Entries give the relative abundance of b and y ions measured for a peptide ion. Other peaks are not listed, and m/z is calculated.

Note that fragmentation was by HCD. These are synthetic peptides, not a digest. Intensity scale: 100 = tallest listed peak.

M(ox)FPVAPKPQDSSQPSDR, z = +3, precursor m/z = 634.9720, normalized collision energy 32
[804.902,100%] = y15^2
[1116.492,56%] = y10
[671.323,54%] = y12^2
[706.842,54%] = y13^2
[558.749,38%] = y10^2
[474.231,26%] = y4
[295.111,25%] = b2
[776.353,18%] = y7
[175.119,15%] = y1
[622.797,15%] = y11^2
[756.376,15%] = y14^2
[1341.639,15%] = y12
[891.380,8%] = y8
[689.321,5%] = y6
[392.164,3%] = b3
[602.289,3%] = y5
[878.437,3%] = y16^2
[1019.439,3%] = y9
[1244.587,3%] = y11
[237.619,2%] = y4^2
[1412.676,2%] = y13

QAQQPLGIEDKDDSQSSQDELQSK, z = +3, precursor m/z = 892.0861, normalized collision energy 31
[1110.019,100%] = y20^2
[328.162,97%] = b3
[234.145,60%] = y2
[1021.480,55%] = y9
[200.103,49%] = b2
[362.203,42%] = y3
[475.287,41%] = y4
[604.330,41%] = y5
[934.448,36%] = y8
[1004.951,36%] = y18^2
[719.357,34%] = y6
[1236.570,25%] = y11
[1466.624,19%] = y13
[847.416,18%] = y7
[919.898,18%] = y16^2
[1351.597,18%] = y12
[456.220,16%] = b4
[147.113,15%] = y1
[1061.493,15%] = y19^2
[855.377,14%] = y15^2
[797.863,12%] = y14^2
[1149.538,10%] = y10
[1594.719,10%] = y14
[1709.746,8%] = y15
[976.440,7%] = y17^2
[1838.789,7%] = y16
[1157.027,4%] = b21^2
[666.357,3%] = b6
[723.378,3%] = b7
[978.451,3%] = b18^2
[1221.057,3%] = b22^2
[1238.078,3%] = y22^2
[1273.596,3%] = y23^2
[424.211,1%] = y7^2
[553.273,1%] = b5
[836.462,1%] = b8
[914.421,1%] = b17^2
[1080.532,1%] = b10

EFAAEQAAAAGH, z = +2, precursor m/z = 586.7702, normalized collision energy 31
[249.127,100%] = y6^2
[497.247,64%] = y6
[426.210,51%] = y5
[754.348,50%] = y8
[277.118,46%] = b2
[825.385,46%] = y9
[896.422,45%] = y10
[355.172,42%] = y4
[284.135,41%] = y3
[213.098,40%] = y2
[625.305,38%] = y7
[156.077,33%] = y1
[348.155,28%] = b3
[419.193,10%] = b4
[313.156,4%] = y7^2
[377.678,3%] = y8^2
[448.715,3%] = y10^2
[548.235,3%] = b5
[522.249,2%] = y11^2
[747.331,2%] = b7